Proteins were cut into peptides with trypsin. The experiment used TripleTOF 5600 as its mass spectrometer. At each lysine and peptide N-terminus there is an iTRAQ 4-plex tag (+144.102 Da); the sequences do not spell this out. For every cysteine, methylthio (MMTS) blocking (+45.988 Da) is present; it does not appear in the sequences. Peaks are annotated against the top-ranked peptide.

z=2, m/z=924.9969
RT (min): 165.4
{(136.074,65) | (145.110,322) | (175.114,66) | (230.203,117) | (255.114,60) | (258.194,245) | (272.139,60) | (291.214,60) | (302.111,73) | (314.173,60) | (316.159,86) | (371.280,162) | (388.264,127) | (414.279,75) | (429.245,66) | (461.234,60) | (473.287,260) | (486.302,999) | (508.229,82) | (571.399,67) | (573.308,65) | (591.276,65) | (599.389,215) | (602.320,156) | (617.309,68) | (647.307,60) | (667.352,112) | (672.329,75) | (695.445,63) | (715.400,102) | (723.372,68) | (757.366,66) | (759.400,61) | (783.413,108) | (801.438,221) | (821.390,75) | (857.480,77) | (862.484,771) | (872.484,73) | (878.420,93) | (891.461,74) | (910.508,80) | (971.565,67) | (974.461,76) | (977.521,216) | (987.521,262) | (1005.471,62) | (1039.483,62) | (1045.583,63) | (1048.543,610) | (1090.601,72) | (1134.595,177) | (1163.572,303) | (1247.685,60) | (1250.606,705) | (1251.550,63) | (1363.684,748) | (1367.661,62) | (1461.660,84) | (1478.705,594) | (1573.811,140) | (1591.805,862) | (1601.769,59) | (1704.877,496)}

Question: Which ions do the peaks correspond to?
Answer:
145.110 whole tag
258.194 b1
272.139 y2-NH3
314.173 int(LEA)
371.280 b2
473.287 y4
486.302 b3
571.399 a4
599.389 b4
602.320 y5
715.400 y6
801.438 b6
862.484 y7
872.484 b7
977.521 y8
987.521 b8
1048.543 y9
1134.595 b9
1163.572 y10
1247.685 b10
1250.606 y11
1363.684 y12
1461.660 y13-NH3
1478.705 y13
1573.811 y14-H2O
1591.805 y14

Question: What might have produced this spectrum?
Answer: {"ILDLSDADFLEALNR": 0.99}

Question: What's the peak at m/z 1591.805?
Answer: m/z 1591.805 is labelled y14, which refers to the last 14 residues (LDLSDADFLEALNR), charge 1+.

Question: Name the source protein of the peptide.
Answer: 2-octaprenyl-6-methoxyphenyl hydroxylase (DN052_08485, A0A2W1KPK5), residues 235 to 249.

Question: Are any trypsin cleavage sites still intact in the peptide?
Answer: Count: 0.